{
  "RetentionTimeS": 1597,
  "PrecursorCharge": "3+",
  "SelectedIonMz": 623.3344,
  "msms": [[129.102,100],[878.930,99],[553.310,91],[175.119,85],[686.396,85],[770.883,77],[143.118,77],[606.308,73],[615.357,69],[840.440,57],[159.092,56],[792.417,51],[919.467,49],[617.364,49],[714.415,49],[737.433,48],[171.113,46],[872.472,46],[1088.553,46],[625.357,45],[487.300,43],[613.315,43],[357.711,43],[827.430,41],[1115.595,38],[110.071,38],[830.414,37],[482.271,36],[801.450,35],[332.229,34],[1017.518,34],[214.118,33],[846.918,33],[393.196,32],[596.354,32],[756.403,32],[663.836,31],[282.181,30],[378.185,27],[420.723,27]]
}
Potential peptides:
* AVNPENKTAAWAQALQR, 0.99
Monoisotopic mass: 1866.9700 Da
Mass error: +6.1 ppm
Cleavages seen: 8 of 16
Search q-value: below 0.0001
Protein match: Molybdopterin oxidoreductase, iron-sulfur binding subunit (Amuc_1214, B2URF4)
Position in protein: 490-506
Measured neutral mass: 1866.981 Da
Residues the ladder does not order: A1-V2, P4-K7, T8-A10, A14-Q16
Ions assigned: 143.118 (a2), 159.092 (immonium W), 171.113 (b2), 175.119 (y1), 487.300 (y4), 615.357 (y5), 686.396 (y6), 792.417 (y14^2+), 840.440 (y15-H2O^2+), 872.472 (y7), 1115.595 (y10)
Likely also present: LRPDAAICIDVTHATDSPGLDKGK (4+, m/z 624.08): 332.229 (y3), 482.271 (b4), 553.310 (b5), 617.364 (y6), 714.415 (y7), 737.433 (b7), 801.450 (y8), 1017.518 (y10), 1088.553 (y11)

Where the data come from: This sample is of Akkermansia muciniphila ATCC BAA-835 origin. The proteins were cleaved with trypsin. The instrument was Orbitrap Exploris 480, and the fragmentation method was HCD.